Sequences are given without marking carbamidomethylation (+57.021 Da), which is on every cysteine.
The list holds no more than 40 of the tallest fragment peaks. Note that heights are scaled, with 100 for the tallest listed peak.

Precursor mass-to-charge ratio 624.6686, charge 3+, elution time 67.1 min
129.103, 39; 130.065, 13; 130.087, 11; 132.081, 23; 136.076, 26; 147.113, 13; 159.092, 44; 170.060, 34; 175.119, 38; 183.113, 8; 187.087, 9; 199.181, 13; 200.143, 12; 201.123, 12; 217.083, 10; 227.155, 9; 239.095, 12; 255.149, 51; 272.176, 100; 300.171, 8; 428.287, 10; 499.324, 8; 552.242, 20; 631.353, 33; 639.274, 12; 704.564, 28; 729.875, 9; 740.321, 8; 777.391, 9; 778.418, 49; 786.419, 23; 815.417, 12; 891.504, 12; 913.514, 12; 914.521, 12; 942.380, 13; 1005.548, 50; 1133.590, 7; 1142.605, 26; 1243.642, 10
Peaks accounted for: y1 +R (175.119), y6 (631.353), y7 +F (778.418), y8 +I (891.504), y9 +N (1005.548), y10 +H (1142.605), y13++ +SQT (729.875), y14++ +L (786.419), b2 +WI (300.171), a2 (272.176), LS-H2O internal (183.113), LS internal (201.123), immonium W (159.092)
Assignment: WILSQTHNIFTQAGVR picked at isotope +1, probability 0.90
Mods: none
Molecular formula: C85H131N25O23
Calculated mass: 1869.9850 Da
Share of listed intensity explained: 49%

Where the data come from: The sample is from Homo sapiens. Experimental condition: strain: primary adipose-derived stem cells; medium: StemPro E8 serum- and albumin-free medium; time: 24 h preconditioning; method: nanoUPLC C18 reversed phase, Q Exactive Plus, positive mode, label-free. The protease here was trypsin. Precursor fragmentation: HCD.